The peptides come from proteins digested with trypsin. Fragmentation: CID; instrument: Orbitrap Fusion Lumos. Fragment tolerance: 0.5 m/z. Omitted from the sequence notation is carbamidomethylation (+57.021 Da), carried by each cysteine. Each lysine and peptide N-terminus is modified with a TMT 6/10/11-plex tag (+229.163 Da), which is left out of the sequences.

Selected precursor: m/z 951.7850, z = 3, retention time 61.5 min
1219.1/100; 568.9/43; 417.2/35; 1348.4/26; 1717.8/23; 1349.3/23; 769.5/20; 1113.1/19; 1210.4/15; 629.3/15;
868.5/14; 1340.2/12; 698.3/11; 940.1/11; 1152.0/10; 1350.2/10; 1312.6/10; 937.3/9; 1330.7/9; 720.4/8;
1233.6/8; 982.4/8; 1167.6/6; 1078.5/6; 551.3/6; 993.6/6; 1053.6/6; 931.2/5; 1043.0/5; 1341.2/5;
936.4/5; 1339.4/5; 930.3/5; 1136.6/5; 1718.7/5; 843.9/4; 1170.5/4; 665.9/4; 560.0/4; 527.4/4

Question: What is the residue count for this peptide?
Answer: 24 residues.

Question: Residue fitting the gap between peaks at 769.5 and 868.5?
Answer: The gap is 99.0, which matches valine (V), residue mass 99.1.

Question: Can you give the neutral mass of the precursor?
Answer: 2852.333 Da. Working: subtract the proton mass 1.00728 from the m/z, then multiply by 3.

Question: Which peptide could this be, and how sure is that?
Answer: GTYFAVNANYSANDTYSRPDANGR
Probability: 99%

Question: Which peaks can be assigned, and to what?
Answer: 417.2: y4, 527.4: b8^2, 551.3: b3, 568.9: y10^2, 629.3: y6, 665.9: b10^2, 698.3: b4, 769.5: b5, 843.9: y15^2, 868.5: b6, 936.4: y17^2, 993.6: y18^2, 1043.0: y19^2, 1053.6: b8, 1078.5: y20^2, 1113.1: b18^2, 1136.6: y10, 1152.0: y21^2, 1167.6: b9, 1210.4: b20-18^2, 1219.1: b20^2, 1330.7: b10, 1340.2: b23^2, 1717.8: b14, 1718.7: b14 13C

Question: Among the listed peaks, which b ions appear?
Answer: b3, b4, b5, b6, b8, b9, b10, b14, b18, b20 and b23.

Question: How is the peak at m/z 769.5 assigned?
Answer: The ion observed at m/z 769.5 is b5. It represents the first 5 residues (GTYFA), charge 1+.

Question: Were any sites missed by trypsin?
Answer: No missed cleavages.